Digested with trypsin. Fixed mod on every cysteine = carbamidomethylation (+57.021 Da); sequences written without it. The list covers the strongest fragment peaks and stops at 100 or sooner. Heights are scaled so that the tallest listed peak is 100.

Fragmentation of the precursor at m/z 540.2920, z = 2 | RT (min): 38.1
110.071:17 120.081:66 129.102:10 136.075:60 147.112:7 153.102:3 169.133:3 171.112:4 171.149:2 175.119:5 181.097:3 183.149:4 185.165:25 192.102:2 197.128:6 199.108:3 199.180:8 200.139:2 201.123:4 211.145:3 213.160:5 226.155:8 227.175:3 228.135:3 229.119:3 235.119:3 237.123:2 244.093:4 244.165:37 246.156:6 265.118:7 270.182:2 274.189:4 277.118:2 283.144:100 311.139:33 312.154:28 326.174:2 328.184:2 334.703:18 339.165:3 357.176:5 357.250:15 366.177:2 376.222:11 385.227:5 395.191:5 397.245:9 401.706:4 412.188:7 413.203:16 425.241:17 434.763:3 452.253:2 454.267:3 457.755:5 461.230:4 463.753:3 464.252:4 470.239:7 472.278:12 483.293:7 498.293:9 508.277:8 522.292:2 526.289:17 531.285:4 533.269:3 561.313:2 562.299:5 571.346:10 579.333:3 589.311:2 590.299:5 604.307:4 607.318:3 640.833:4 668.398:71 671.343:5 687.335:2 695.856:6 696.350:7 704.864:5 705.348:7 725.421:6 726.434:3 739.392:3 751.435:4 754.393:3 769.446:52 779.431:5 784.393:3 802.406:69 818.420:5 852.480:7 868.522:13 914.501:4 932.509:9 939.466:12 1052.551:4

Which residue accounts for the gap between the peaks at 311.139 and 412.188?
The interval measures 101.049 and matches threonine (T), residue mass 101.048.

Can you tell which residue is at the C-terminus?
Residue: lysine (K).

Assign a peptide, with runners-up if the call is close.
1. FYTPVDLPK	high

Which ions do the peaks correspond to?
120.081 imm(F), 129.102 y1-H2O, 136.075 imm(Y), 147.112 y1, 169.133 internal PV-CO, 171.112 internal TP-CO, 181.097 internal TP-H2O, 183.149 internal LP-CO, 197.128 internal PV, 199.108 internal TP, 201.123 internal DL-CO, 211.145 internal LP, 226.155 y2-H2O, 229.119 internal DL, 237.123 internal YT-CO, 244.165 y2, 265.118 internal YT, 283.144 a2, 311.139 b2, 312.154 internal PVD, 326.174 internal DLP, 334.703 y6^2, 357.250 y3, 376.222 y7-H2O^2, 385.227 y7^2, 412.188 b3, 413.203 internal TPVD, 425.241 internal PVDL, 454.267 y4-H2O, 457.755 y8-H2O^2, 472.278 y4, 522.292 internal PVDLP, 531.285 precursor-H2O^2, 571.346 y5, 590.299 b5-H2O, 668.398 y6, 751.435 y7-H2O, 769.446 y7, 914.501 y8-H2O, 932.509 y8

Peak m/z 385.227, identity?
m/z 385.227: y7^2, the last 7 residues (TPVDLPK), charge 2+.

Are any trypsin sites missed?
There are none.